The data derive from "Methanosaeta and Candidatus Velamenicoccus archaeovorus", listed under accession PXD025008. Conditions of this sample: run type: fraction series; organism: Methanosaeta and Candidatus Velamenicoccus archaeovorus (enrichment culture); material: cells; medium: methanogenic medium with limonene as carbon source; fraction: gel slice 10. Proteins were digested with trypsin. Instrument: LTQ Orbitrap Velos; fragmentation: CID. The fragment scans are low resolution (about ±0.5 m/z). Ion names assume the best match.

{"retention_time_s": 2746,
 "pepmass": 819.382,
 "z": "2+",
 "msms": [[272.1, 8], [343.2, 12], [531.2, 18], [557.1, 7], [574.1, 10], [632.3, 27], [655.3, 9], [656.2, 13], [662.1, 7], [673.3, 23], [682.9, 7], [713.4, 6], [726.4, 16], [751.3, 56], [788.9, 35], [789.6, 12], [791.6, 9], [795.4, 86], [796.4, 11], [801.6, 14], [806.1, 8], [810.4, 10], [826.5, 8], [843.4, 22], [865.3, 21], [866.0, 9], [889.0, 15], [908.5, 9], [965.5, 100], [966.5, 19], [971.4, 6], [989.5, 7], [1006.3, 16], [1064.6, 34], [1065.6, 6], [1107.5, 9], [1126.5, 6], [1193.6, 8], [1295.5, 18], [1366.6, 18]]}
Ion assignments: 272.1 is y2+, 343.2 is y3+, 531.2 is y5+, 632.3 is y6+, 795.4 is y7+, 908.5 is y8+, 965.5 is y9+, 1064.6 is y10+, 1193.6 is y11+, 682.9 is y13++, 726.4 is y14++, 574.1 is b6+, 673.3 is b7+, 843.4 is b9+, 1006.3 is b10+, 1107.5 is b11+, 1295.5 is b13+, 1366.6 is b14+, 557.1 is b6-NH3+, 655.3 is b7-H2O+, 656.2 is b7-NH3+, 713.4 is b8-NH3+, 826.5 is b9-NH3+, 989.5 is b10-NH3+, 810.4 is prec-H2O++, 796.4 is y7+ isotope, 966.5 is y9+ isotope, 1065.6 is y10+ isotope
Peptide: DASGNEVGIYTGMAPR - 0.99
Calculated monoisotopic mass: 1636.7515 Da | Backbone bonds with an ion: 11 of 15